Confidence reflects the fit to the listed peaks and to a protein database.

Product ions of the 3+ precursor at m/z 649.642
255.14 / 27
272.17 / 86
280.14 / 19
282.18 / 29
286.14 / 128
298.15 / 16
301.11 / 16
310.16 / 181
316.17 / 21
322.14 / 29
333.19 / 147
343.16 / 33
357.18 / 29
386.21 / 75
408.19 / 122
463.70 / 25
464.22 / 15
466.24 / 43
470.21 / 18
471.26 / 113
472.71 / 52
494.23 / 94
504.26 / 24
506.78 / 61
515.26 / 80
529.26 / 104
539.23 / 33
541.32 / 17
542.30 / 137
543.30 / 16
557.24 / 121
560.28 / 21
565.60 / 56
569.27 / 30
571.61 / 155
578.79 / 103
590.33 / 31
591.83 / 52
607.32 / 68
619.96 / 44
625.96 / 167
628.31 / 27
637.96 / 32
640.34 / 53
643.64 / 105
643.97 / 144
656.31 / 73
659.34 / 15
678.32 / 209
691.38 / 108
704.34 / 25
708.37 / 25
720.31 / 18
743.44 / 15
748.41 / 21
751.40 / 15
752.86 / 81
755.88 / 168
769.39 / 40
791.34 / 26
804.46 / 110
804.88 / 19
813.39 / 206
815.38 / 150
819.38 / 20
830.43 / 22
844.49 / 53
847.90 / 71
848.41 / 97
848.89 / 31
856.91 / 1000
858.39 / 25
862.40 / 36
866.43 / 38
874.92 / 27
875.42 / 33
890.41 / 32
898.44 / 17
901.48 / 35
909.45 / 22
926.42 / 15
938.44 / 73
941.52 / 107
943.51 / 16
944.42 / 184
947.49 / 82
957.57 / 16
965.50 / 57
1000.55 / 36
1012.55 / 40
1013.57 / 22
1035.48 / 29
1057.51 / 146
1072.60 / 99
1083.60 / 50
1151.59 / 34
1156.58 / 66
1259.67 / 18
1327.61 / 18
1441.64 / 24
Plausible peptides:
1. AYSDK[Biotin]VIEHYENPR [90%]
Calculated mass: 1945.8992 Da | Share of listed intensity explained: 57% | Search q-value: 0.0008 | From protein: Iron-sulfur cluster assembly scaffold protein IscU (iscU, A0A4Y6DLI8) | Taxon: Myxococcus xanthus | Measured neutral mass: 1945.904 Da | Residues the ladder does not order: P13-R14
Peak identities: 272.17 [y2] | 386.21 [y3] | 515.26 [y4] | 678.32 [y5] | 815.38 [y6] | 408.19 [y6^2] | 944.42 [y7] | 472.71 [y7^2] | 1057.51 [y8] | 529.26 [y8^2] | 1156.58 [y9] | 578.79 [y9^2] | 755.88 [y10^2] | 813.39 [y11^2] | 856.91 [y12^2] | 571.61 [y12^3] | 938.44 [y13^2] | 625.96 [y13^3] | 322.14 [b3] | 791.34 [b5] | 890.41 [b6] | 255.14 [y2-17] | 926.42 [y7-18] | 463.70 [y7-18^2] | 804.88 [y11-17^2] | 847.90 [y12-18^2] | 643.64 [parent-18^3] | 643.97 [parent-17^3] | 470.21 [internal DK[Biotin]] | 539.23 [internal SDK[Biotin]-18] | 557.24 [internal SDK[Biotin]] | 569.27 [internal DK[Biotin]V] | 656.31 [internal SDK[Biotin]V] | 848.41 [y12-18^2 isotope]

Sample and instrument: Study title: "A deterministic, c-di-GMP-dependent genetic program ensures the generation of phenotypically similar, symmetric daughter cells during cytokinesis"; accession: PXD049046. The sample material stems from Myxococcus xanthus. The sample: material: cells; treatment: biotin 100 µM and cephalexin 35 µg/ml; time: 4 h; medium: 1% CTT liquid medium; extract: streptavidin enrichment of biotinylated proteins, on-bead tryptic digest. The sample was digested using trypsin. Instrument: Orbitrap Exploris 480, HCD.